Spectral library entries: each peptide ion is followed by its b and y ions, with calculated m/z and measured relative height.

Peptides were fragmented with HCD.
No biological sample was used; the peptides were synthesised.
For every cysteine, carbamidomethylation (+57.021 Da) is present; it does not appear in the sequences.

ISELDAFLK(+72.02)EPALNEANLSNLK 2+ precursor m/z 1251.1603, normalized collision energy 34
147.113  0.031 y1
201.123  0.058 b2
260.197  0.051 y2
330.166  0.222 b3
374.240  0.076 y3
443.250  0.121 b4
461.272  0.250 y4
558.277  0.064 b5
574.356  0.108 y5
629.314  0.071 b6
688.399  0.189 y6
759.436  0.167 y7
776.383  0.182 b7
807.425  0.016 b14²⁺
888.479  0.083 y8
889.467  0.087 b8
1002.521  0.168 y9
1089.583  0.014 b9
1115.605  0.101 y10
1121.566  0.014 b20²⁺
1186.643  0.055 y11
1218.625  0.011 b10
1283.695  1.000 y12
1412.738  0.284 y13
1612.854  0.223 y14
1613.842  0.176 b14
1725.938  0.117 y15
1873.007  0.037 y16

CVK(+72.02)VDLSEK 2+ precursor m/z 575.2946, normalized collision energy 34
147.113  0.253 y1
276.155  0.099 y2
363.187  0.253 y3
445.745  0.057 y7²⁺
476.271  0.286 y4
495.279  0.018 y8²⁺
591.298  0.407 y5
690.367  0.568 y6
890.483  1.000 y7
989.551  0.089 y8

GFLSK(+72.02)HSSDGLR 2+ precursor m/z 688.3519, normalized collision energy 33
175.119  1.000 y1
205.097  0.201 b2
288.203  0.257 y2
318.181  0.141 b3
345.224  0.651 y3
529.765  0.254 y9²⁺
547.283  0.190 y5
634.315  0.412 y6
771.374  0.948 y7
829.420  0.216 b7
971.490  0.174 y8
1058.522  0.454 y9

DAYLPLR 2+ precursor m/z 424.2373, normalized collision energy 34
175.119  0.501 y1
187.071  0.162 b2
288.203  0.053 y2
350.135  0.078 b3
385.256  1.000 y3
498.340  0.554 y4
661.403  0.533 y5

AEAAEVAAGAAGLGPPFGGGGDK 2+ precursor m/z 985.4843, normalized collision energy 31
147.113  0.401 y1
201.087  0.146 b2
272.124  0.647 b3
343.161  0.352 b4
376.183  0.217 y4
433.204  0.045 y5
472.204  0.236 b5
490.226  0.283 y6
571.272  0.072 b6
629.315  0.058 y15²⁺
637.294  0.133 y7
642.309  0.313 b7
700.352  0.025 y17²⁺
734.347  0.124 y8
831.400  1.000 y9
841.405  0.165 b10
885.444  0.026 y21²⁺
888.421  0.766 y10
969.464  0.130 b12
1082.548  0.234 b13
1129.564  0.238 y13
1200.601  0.158 y14
1257.622  0.574 y15
1328.659  0.027 y16
1399.696  0.077 y17
1498.765  0.044 y18

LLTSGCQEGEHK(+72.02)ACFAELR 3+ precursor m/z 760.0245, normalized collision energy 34
175.119  0.656 y1
227.175  1.000 b2
288.203  0.835 y2
328.223  0.103 b3
417.246  0.217 y3
488.283  0.306 y4
635.351  0.308 y5
695.333  0.032 y11²⁺
760.366  0.042 b7
795.382  0.030 y6
823.883  0.761 y13²⁺
946.430  0.146 b9
1075.472  0.200 b10
1389.658  0.183 y11

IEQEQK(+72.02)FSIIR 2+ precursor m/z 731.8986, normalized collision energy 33
175.119  1.000 y1
243.134  0.314 b2
288.203  0.260 y2
371.193  0.126 b3
401.287  0.162 y3
488.319  0.516 y4
500.235  0.054 b4
635.388  0.625 y5
835.504  0.505 y6
963.562  0.630 y7
1092.605  0.588 y8
1220.663  0.515 y9
1349.706  0.101 y10

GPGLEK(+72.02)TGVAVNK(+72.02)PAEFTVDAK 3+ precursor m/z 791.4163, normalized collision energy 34
147.113  0.245 y1
155.081  0.062 b2
212.103  0.108 b3
218.150  0.210 y2
325.187  0.051 b4
333.177  0.098 y3
405.206  0.037 y7²⁺
432.245  0.091 y4
440.724  0.033 y8²⁺
454.230  0.066 b5
489.251  0.079 y9²⁺
533.293  0.122 y5
541.298  0.029 b11²⁺
589.309  0.047 y10²⁺
654.346  0.082 b6
680.361  0.168 y6
698.378  0.110 b13²⁺
755.393  0.070 b7
809.404  0.125 y7
812.415  0.059 b8
880.441  0.664 y8
911.483  0.118 b9
977.494  1.000 y9
982.520  0.162 b10
1081.589  0.062 b11
1177.610  0.092 y10
1195.632  0.060 b12
1291.653  0.063 y11

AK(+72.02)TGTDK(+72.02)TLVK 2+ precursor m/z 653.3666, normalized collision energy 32
147.113  0.396 y1
246.181  0.091 y2
272.160  0.829 b2
359.265  0.050 y3
373.208  0.269 b3
430.230  0.024 b4
438.755  0.007 y7²⁺
460.313  0.070 y4
474.238  0.070 b8²⁺
617.848  0.086 y10²⁺
660.429  0.088 y5
775.456  0.147 y6
876.504  0.050 y7
933.525  0.374 y8
1034.573  1.000 y9
1060.552  0.017 b9

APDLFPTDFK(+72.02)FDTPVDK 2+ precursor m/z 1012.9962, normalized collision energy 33
147.113  0.106 y1
169.097  0.106 b2
262.140  0.226 y2
284.124  1.000 b3
361.208  0.033 y3
397.208  0.436 b4
458.261  0.513 y4
544.277  0.129 b5
559.309  0.344 y5
674.336  0.152 y6
741.362  0.061 y12²⁺
742.377  0.020 b7
814.896  0.023 y13²⁺
821.404  0.216 y7
857.404  0.017 b8
977.478  0.016 y16²⁺
1021.520  0.133 y8
1168.589  0.165 y9
1283.615  0.085 y10
1384.663  0.100 y11
1481.716  0.686 y12
1628.784  0.102 y13

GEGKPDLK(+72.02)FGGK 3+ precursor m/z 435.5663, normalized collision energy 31
131.081  0.025 y3²⁺
147.113  0.392 y1
187.071  0.672 b2
204.134  0.244 y2
204.616  0.122 y4²⁺
244.093  0.014 b3
261.156  0.610 y3
292.637  0.007 b6²⁺
304.674  0.050 y5²⁺
361.216  0.093 y6²⁺
372.188  0.081 b4
408.224  1.000 y4
449.237  0.003 b8²⁺
467.256  0.956 y8²⁺
469.241  0.037 b5
531.303  0.079 y9²⁺
559.814  0.484 y10²⁺
584.267  0.121 b6
608.340  0.401 y5
697.352  0.127 b7
721.424  0.185 y6
836.451  0.097 y7
897.468  0.060 b8
933.504  0.845 y8

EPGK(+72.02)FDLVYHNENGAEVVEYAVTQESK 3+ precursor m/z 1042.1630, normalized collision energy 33
147.113  0.879 y1
227.103  1.000 b2
234.145  0.754 y2
284.124  0.602 b3
592.294  0.521 y5
691.346  0.530 y12²⁺
691.362  0.530 y6
762.399  0.700 y7
925.463  0.705 y8
1002.469  0.742 y18²⁺
1054.505  0.460 y9
1153.573  0.679 y10
1317.622  0.537 b23²⁺

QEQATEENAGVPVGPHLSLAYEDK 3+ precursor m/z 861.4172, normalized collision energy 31
147.113  0.163 y1
258.108  0.276 b2
262.140  0.286 y2
313.145  0.006 y5²⁺
386.167  0.192 b3
391.182  0.068 y3
457.204  0.060 b4
469.745  0.003 y8²⁺
538.275  0.030 y9²⁺
554.246  0.105 y4
558.252  0.017 b5
586.801  0.042 y10²⁺
615.312  0.197 y11²⁺
625.283  0.090 y5
664.846  0.042 y12²⁺
687.294  0.020 b6
713.372  1.000 y13²⁺
738.367  0.049 y6
762.906  0.044 y14²⁺
791.417  0.098 y15²⁺
816.337  0.007 b7
822.884  0.001 b16²⁺
825.399  0.145 y7
826.936  0.062 y16²⁺
883.957  0.036 y17²⁺
930.380  0.016 b8
938.483  0.092 y8
948.479  0.083 y18²⁺
1001.417  0.015 b9
1013.000  0.047 y19²⁺
1015.003  0.010 b20²⁺
1058.438  0.027 b10
1063.524  0.076 y20²⁺
1075.542  0.036 y9
1099.042  0.071 y21²⁺
1157.507  0.016 b11
1163.072  0.040 y22²⁺
1172.595  0.079 y10
1227.593  0.004 y23²⁺
1229.616  0.162 y11
1328.684  0.042 y12
1425.737  0.505 y13
1524.806  0.002 y14
1581.827  0.039 y15
1766.907  0.003 y17
1895.950  0.001 y18

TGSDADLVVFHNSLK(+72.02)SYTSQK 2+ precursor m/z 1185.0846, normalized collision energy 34
147.113  0.266 y1
159.076  0.215 b2
246.108  0.249 b3
361.135  0.344 b4
362.203  0.378 y3
463.251  0.466 y4
547.199  1.000 b6
626.314  0.315 y5
660.284  0.632 b7
713.346  0.655 y6
911.989  0.275 y15²⁺
913.463  0.433 y7
1227.622  0.305 y10
1364.680  0.819 y11
1511.749  0.556 y12